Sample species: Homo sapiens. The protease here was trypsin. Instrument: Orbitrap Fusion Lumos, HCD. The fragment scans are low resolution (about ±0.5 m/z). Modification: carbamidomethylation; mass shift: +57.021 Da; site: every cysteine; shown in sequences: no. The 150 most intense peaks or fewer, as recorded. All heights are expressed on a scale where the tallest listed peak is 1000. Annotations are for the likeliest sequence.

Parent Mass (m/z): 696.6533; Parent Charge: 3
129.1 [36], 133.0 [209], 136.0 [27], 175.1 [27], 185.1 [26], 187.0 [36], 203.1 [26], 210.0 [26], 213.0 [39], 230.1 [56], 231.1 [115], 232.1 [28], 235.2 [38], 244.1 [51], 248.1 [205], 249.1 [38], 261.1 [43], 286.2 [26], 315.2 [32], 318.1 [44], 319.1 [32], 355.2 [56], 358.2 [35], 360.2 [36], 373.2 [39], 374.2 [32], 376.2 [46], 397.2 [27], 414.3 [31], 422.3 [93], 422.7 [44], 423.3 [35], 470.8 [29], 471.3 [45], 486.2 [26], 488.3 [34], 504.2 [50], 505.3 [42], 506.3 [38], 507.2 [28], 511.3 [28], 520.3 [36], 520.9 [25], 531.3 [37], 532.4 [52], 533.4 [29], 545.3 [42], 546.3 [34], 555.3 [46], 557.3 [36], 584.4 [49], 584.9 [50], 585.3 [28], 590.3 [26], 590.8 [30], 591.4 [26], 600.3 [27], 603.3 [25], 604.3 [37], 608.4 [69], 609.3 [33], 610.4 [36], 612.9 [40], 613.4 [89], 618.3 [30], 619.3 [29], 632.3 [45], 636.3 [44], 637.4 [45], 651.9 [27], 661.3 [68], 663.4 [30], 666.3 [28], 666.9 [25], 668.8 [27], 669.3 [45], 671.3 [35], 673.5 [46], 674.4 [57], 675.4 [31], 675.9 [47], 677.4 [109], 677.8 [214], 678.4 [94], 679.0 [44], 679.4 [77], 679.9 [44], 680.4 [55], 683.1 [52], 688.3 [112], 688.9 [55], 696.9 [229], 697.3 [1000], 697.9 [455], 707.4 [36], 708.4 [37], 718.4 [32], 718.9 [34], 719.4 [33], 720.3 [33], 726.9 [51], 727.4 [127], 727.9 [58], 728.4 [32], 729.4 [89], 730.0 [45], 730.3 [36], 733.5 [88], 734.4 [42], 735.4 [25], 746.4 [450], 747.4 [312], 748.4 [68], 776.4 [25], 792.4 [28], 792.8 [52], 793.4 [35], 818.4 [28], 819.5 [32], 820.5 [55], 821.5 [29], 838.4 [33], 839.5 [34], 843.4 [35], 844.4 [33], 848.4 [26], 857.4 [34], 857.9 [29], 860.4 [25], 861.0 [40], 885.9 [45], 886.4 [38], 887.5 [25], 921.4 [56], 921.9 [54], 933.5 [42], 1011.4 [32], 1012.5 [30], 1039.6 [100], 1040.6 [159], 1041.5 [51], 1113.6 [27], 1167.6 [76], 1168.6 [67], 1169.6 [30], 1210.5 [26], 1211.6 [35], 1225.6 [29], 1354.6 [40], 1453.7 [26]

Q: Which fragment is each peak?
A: 129.1 -> a1, 133.0 -> y1, 136.0 -> imm(Y), 230.1 -> y2-H2O, 231.1 -> y2-NH3, 248.1 -> y2, 358.2 -> y4-H2O, 376.2 -> y4, 422.3 -> b7^2, 470.8 -> b8^2, 520.3 -> b9^2, 545.3 -> b4, 584.4 -> b10^2, 612.9 -> b11^2, 618.3 -> y6-H2O, 632.3 -> b5, 636.3 -> y6, 677.4 -> b12^2, 727.4 -> b13^2, 746.4 -> b6, 792.4 -> b14^2, 843.4 -> b7, 1039.6 -> b9, 1167.6 -> b10, 1168.6 -> b10+i

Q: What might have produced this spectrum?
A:
- RPQYSNPPVQGEVMEGADN (99%)

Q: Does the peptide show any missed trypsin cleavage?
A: Count: 0.

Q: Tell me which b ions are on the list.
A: b4, b5, b6, b7, b8, b9, b10, b11, b12, b13 and b14.